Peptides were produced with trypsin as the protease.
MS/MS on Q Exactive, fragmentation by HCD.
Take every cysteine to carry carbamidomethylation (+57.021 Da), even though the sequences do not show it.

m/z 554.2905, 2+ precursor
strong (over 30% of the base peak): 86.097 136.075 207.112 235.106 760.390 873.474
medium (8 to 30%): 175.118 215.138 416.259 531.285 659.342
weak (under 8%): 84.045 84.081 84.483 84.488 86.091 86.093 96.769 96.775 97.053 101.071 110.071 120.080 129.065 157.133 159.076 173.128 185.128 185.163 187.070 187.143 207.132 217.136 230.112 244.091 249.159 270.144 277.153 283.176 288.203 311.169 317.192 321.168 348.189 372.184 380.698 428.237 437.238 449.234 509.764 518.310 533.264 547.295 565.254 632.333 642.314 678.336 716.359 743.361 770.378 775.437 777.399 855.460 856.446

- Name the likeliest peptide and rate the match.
  AYITQDQIR, probability 0.99

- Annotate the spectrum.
  imm Q-NH3 84.045
imm L/I 86.097
imm Q 101.071
imm Y 136.075
y1+ 175.118
internal-IT-CO 187.143
a2+ 207.112
internal-IT 215.138
internal-TQ 230.112
b2+ 235.106
internal-QD 244.091
internal-YI-CO 249.159
internal-YI 277.153
y2+ 288.203
y5-H2O++ 321.168
b3+ 348.189
y6-NH3++ 372.184
y6++ 380.698
y3+ 416.259
y7-H2O++ 428.237
y7++ 437.238
b4+ 449.234
y8-H2O++ 509.764
y4+ 531.285
y5-NH3+ 642.314
y5+ 659.342
y6-NH3+ 743.361
y6+ 760.390
y7-H2O+ 855.460
y7-NH3+ 856.446
y7+ 873.474

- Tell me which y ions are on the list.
  y1, y2, y3, y4, y5, y6 and y7.

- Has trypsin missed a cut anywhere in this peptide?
  No, none.

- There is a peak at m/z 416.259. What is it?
  m/z 416.259 is due to y3+, that is, the last 3 residues (QIR), charge 1+.

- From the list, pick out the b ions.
  b2, b3 and b4.